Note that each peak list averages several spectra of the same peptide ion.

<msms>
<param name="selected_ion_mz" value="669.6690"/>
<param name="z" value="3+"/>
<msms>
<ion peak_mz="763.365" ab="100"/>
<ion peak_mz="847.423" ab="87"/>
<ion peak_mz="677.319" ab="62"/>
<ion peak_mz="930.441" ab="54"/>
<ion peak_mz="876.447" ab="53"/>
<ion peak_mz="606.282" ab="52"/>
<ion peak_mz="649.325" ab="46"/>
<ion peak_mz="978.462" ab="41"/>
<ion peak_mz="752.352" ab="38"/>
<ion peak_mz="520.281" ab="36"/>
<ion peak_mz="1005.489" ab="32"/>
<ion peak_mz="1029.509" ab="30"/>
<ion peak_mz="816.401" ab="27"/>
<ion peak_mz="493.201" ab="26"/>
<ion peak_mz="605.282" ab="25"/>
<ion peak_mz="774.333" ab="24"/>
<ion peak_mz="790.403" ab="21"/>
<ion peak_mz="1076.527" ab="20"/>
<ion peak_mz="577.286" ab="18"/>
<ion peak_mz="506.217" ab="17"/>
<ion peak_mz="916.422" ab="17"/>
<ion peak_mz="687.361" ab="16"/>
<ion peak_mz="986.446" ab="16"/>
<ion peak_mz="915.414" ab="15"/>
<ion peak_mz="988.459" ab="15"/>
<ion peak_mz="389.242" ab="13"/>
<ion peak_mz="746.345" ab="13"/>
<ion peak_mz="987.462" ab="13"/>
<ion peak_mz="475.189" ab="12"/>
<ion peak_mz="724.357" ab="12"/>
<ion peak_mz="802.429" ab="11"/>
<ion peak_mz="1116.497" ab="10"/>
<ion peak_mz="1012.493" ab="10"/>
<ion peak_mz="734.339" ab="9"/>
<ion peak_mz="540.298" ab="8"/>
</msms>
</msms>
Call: LPIDTFENVMGLAIEGC(+57.02)K
Probability: 99%
Not ruled out: n/a
Modified residues: carbamidomethylation on C17
Calculated mass: 2005.9853 Da
Explained intensity: 45%
Order not shown by the fragments: L1-T5, E15-K18
Fragment ions:
m/z 475.189: y4-H2O
m/z 493.201: y4
m/z 540.298: b5
m/z 606.282: y5
m/z 677.319: y6
m/z 687.361: b6
m/z 734.339: y13 2+
m/z 790.403: y7
m/z 816.401: b7
m/z 847.423: y8
m/z 930.441: b8
m/z 978.462: y9
m/z 1012.493: b9-NH3
m/z 1029.509: b9

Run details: Sample origin: Zea mays. Fragmentation: CID.